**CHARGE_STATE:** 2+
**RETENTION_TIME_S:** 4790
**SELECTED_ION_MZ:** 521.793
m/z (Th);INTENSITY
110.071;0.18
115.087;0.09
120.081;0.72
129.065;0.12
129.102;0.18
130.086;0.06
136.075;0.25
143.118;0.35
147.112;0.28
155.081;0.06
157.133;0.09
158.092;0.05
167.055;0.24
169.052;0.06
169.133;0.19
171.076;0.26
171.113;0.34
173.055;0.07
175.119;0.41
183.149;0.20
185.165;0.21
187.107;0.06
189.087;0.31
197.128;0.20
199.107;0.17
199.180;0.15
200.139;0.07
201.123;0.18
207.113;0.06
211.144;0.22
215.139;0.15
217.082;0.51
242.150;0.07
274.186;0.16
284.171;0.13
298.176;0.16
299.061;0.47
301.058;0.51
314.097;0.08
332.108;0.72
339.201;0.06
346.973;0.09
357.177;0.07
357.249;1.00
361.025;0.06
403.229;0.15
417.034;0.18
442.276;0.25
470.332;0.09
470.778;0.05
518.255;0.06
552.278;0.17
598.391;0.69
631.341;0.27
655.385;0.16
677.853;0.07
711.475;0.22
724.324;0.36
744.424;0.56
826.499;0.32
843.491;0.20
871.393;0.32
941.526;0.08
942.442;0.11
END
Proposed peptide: TDDLGALPIK 99%
PTMs: none
Formula: C46H79N11O16
Matched intensity: 33%
Bond coverage: 7 of 9
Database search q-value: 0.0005
Precursor neutral mass: 1041.571 Da
Order not shown by the fragments: G5-A6, P8-I9
Ion assignments: 357.249 [y3], 332.108 [b3], 598.391 [y6], 217.082 [b2], 826.499 [y8], 189.087 [a2], 147.112 [y1], 711.475 [y7], 129.102 [y1-H2O], 470.332 [y4], 941.526 [y9], 314.097 [b3-H2O], 242.150 [int. LGA], 357.177 [int. DLGA], 339.201 [int. GALP], 130.086 [y1-NH3]
Looks chimeric with: TPVLLDEVR [z=2] - 175.119 [y1], 199.107 [b2], 274.186 [y2], 298.176 [b3], 403.229 [y3], 518.255 [y4], 631.341 [y5], 744.424 [y6], 843.491 [y7]

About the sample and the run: Cleavage enzyme: trypsin. Note that the instrument was Q Exactive HF.